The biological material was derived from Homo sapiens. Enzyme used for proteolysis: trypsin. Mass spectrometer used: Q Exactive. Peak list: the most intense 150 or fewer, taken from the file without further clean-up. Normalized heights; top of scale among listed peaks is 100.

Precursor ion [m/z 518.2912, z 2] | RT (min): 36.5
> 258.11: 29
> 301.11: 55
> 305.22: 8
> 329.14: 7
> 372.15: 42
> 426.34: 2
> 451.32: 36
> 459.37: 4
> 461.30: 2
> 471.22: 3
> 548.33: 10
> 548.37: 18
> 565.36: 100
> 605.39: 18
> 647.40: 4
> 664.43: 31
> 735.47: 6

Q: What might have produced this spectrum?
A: ADNAVNK(+304.21) 95%

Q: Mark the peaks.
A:
y1 +K(+304.21)	451.32
y2 +N	565.36
y3 +V	664.43
y4 +A	735.47
b3 +ADN	301.11
b4 +A	372.15
b5 +V	471.22
y2-NH3	548.33
y3-NH3	647.40
tag ion	305.22